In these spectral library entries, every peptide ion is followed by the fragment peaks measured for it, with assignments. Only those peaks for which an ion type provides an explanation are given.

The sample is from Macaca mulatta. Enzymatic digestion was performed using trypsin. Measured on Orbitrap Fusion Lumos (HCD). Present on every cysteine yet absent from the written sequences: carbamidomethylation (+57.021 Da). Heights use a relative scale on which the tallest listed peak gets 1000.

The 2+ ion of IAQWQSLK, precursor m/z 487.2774
peak_mz 101.071 relInt 188 assignment imm. Q
peak_mz 129.102 relInt 116 assignment y1-H2O
peak_mz 130.086 relInt 52 assignment y1-NH3
peak_mz 147.113 relInt 210 assignment y1
peak_mz 157.134 relInt 544 assignment a2
peak_mz 159.092 relInt 146 assignment imm. W
peak_mz 185.129 relInt 341 assignment b2
peak_mz 200.104 relInt 89 assignment int. AQ
peak_mz 260.198 relInt 173 assignment y2
peak_mz 287.151 relInt 29 assignment int. QW-CO
peak_mz 313.189 relInt 107 assignment b3
peak_mz 315.146 relInt 111 assignment int. QW
peak_mz 347.230 relInt 253 assignment y3
peak_mz 384.169 relInt 33 assignment int. WQS-H2O
peak_mz 386.212 relInt 224 assignment y6-H2O++
peak_mz 395.219 relInt 45 assignment y6++
peak_mz 402.178 relInt 32 assignment int. WQS
peak_mz 443.203 relInt 33 assignment int. QWQ
peak_mz 457.279 relInt 42 assignment y4-H2O
peak_mz 458.264 relInt 107 assignment y4-NH3
peak_mz 475.290 relInt 183 assignment y4
peak_mz 499.266 relInt 33 assignment b4
peak_mz 627.323 relInt 117 assignment b5
peak_mz 644.347 relInt 46 assignment y5-NH3
peak_mz 661.369 relInt 631 assignment y5
peak_mz 771.417 relInt 134 assignment y6-H2O
peak_mz 772.403 relInt 387 assignment y6-NH3
peak_mz 789.427 relInt 627 assignment y6
peak_mz 843.437 relInt 120 assignment y7-NH3
peak_mz 860.465 relInt 1000 assignment y7
Est. probability: 99%